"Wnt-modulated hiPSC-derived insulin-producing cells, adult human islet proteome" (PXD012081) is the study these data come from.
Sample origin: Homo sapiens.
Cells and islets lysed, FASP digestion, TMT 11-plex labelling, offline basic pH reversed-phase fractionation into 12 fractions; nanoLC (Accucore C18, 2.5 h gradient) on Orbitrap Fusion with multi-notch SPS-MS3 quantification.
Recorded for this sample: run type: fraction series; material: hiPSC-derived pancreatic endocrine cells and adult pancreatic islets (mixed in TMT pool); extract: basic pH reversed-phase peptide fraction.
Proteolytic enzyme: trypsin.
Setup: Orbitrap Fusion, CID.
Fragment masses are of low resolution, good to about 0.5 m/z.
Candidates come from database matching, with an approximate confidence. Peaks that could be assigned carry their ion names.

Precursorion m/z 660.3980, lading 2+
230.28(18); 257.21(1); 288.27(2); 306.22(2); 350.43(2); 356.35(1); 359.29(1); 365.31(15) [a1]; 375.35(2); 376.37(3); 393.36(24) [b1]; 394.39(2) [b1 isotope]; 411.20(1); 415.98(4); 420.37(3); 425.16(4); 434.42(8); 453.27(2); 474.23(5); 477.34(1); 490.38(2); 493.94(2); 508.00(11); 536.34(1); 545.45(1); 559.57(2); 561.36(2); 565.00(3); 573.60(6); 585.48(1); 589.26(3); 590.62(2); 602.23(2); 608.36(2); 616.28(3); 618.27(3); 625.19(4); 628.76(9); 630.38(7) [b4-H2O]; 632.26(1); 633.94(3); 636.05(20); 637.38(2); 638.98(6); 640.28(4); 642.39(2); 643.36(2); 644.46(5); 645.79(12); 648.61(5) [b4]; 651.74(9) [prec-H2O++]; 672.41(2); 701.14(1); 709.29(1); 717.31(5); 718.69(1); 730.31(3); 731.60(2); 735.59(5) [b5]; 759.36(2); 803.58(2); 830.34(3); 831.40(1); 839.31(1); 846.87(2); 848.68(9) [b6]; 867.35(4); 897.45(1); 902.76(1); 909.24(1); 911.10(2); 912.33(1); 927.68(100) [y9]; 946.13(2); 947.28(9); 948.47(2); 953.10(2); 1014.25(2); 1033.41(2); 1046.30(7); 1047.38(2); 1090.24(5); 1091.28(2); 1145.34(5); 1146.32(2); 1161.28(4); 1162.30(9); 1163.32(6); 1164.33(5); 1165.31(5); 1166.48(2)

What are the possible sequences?
(+229.16)-YPASSLVVVR, probability 0.99

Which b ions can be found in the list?
b1, b4, b5 and b6.